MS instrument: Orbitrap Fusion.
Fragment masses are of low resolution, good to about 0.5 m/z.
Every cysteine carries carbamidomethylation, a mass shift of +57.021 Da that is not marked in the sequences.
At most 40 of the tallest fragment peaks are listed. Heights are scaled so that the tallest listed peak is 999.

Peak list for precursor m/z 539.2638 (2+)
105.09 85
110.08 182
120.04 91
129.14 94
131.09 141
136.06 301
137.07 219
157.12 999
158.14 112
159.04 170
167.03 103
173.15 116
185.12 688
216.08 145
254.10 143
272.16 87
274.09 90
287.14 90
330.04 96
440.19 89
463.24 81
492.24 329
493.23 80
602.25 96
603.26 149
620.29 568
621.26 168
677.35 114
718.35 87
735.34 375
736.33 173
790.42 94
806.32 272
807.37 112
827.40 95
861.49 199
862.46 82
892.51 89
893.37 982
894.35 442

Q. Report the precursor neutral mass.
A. First m/z − 1.00728, then × 2: 1076.513 Da.

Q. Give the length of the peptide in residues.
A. 10 residues in total.

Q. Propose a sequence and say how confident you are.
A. ALSADQGSYR(+10.01)
Estimated probability: 0.99

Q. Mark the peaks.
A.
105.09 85 n/a
110.08 182 n/a
120.04 91 n/a
129.14 94 n/a
131.09 141 n/a
136.06 301 immonium Y
137.07 219 n/a
157.12 999 a(2)
158.14 112 n/a
159.04 170 n/a
167.03 103 b(2)-H2O or y(1)-H2O
173.15 116 n/a
185.12 688 y(1) or b(2)
216.08 145 n/a
254.10 143 b(3)-H2O
272.16 87 b(3)
274.09 90 n/a
287.14 90 n/a
330.04 96 n/a
440.19 89 b(5)-H2O
463.24 81 n/a
492.24 329 y(4)
493.23 80 y(4) M+1
602.25 96 y(5)-H2O
603.26 149 y(5)-NH3
620.29 568 y(5)
621.26 168 y(5) M+1
677.35 114 n/a
718.35 87 n/a
735.34 375 y(6)
736.33 173 y(6) M+1
790.42 94 n/a
806.32 272 y(7)
807.37 112 y(7) M+1
827.40 95 n/a
861.49 199 n/a
862.46 82 n/a
892.51 89 n/a
893.37 982 y(8)
894.35 442 y(8) M+1

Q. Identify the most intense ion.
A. Ion: a(2). m/z: 157.12. Corresponds to the first 2 residues (AL), charge 1+, minus CO.

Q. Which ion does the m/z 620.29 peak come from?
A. It is y(5) at m/z 620.29: the last 5 residues (QGSYR), charge 1+.

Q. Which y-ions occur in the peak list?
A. y4, y5, y6, y7 and y8.

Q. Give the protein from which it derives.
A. Prostaglandin F2 receptor negative regulator (PTGFRN, Q9P2B2), residues 237 to 246.